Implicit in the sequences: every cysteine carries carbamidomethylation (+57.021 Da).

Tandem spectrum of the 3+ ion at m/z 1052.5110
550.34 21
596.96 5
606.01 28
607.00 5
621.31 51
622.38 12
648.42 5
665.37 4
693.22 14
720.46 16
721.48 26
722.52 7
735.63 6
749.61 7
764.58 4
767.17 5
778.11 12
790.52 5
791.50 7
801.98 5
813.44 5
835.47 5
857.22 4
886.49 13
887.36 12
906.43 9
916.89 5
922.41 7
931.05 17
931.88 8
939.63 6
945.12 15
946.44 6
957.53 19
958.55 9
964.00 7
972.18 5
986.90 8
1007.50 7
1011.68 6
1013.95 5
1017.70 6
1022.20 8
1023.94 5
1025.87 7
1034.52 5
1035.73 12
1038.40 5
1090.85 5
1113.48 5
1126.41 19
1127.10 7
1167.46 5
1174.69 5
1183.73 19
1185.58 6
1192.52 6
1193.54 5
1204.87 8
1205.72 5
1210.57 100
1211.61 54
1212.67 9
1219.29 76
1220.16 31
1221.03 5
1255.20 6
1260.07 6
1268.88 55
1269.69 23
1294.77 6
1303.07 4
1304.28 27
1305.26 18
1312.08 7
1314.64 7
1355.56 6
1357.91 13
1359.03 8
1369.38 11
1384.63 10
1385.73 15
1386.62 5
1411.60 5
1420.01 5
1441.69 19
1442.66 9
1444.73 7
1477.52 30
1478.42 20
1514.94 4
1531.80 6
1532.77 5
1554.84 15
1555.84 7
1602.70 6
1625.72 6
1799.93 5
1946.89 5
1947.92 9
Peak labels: no ion series assigned
Leading candidate: unidentified

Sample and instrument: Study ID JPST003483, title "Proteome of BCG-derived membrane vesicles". The sample comes from Mycobacterium tuberculosis variant bovis BCG. Recorded for this sample: strain: BCG; material: membrane vesicles; extract: SDS-PAGE in-gel tryptic digest. Enzyme: trypsin. The peptides were measured on LTQ Orbitrap Velos Pro. Fragments were measured at unit resolution, so match them within 0.5 m/z.